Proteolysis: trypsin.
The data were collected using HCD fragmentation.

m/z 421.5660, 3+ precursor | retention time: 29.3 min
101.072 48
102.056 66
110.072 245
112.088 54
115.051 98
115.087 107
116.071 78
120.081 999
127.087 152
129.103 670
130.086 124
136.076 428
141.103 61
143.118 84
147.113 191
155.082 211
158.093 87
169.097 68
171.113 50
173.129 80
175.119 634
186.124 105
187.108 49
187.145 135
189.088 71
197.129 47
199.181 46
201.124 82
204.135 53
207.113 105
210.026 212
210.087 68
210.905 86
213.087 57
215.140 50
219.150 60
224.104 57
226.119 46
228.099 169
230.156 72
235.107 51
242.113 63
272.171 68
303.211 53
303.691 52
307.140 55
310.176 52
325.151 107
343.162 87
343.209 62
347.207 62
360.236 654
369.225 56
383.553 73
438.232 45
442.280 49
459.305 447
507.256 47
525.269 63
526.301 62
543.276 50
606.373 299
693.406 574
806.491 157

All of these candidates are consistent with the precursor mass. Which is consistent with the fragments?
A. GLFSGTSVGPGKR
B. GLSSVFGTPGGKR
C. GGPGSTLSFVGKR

C, i.e. GGPGSTLSFVGKR.

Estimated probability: 99%
Assigned peaks:
ion	m/z
imm(F)	120.08
y3	360.24
y1	175.12
y6	693.41
y4	459.31
y5	606.37
internal GP	155.08
y7	806.49
internal GP-CO	127.09
internal TL-CO	187.15
internal GK	186.12
internal SF-CO	207.11
b2	115.05
y1-NH3	158.09
internal PGST	343.16
internal LS	201.12
internal LS-CO	173.13
y11+++	383.55
y4++	230.16
internal ST	189.09
internal PGS	242.11
y10++	526.30
y6++	347.21
y3-NH3	343.21
internal PGS-H2O	224.10
imm(R-NH3)	112.09
y5++	303.69
internal SF	235.11
internal PGSTLS	543.28
internal TL	215.14
y4-NH3	442.28
internal TL-H2O	197.13